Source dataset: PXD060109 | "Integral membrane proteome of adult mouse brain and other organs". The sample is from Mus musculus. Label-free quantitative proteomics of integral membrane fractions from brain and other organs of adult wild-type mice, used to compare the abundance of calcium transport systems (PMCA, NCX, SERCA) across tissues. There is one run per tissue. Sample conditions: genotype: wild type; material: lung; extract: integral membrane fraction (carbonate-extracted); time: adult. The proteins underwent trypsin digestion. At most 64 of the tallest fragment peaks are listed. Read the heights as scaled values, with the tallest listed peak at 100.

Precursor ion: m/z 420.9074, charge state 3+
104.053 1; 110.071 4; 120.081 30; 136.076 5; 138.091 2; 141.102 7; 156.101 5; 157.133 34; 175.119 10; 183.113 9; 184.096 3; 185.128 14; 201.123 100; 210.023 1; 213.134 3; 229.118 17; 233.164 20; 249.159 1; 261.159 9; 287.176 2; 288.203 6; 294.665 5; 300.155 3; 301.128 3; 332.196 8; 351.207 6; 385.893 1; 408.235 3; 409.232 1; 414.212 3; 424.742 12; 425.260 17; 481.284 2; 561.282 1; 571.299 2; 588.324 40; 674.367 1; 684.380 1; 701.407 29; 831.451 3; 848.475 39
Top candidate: DLAIFLYHLR - 0.99
Mods: none
Molecular formula: C61H93N15O14
Error: -1.8 ppm
Backbone bonds with an ion: 8 of 9
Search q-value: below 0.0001
Protein: Solute carrier family 12 member 4 (Slc12a4, Q9JIS8)
Protein positions: 894-903
Peak identities: 110.071 (immonium H), 120.081 (immonium F), 136.076 (immonium Y), 157.133 (LA-CO internal), 175.119 (y1), 185.128 (LA internal), 201.123 (a2), 213.134 (y3 2+), 229.118 (b2), 233.164 (IF-CO internal), 261.159 (IF internal), 288.203 (y2), 294.665 (y4 2+), 300.155 (b3), 301.128 (YH internal), 332.196 (AIF internal), 351.207 (y5 2+), 408.235 (y3-NH3), 414.212 (LYH internal), 424.742 (y6 2+), 425.260 (y3), 481.284 (y7 2+), 561.282 (FLYH internal), 571.299 (y4-NH3), 588.324 (y4), 684.380 (y5-NH3), 701.407 (y5), 831.451 (y6-NH3), 848.475 (y6)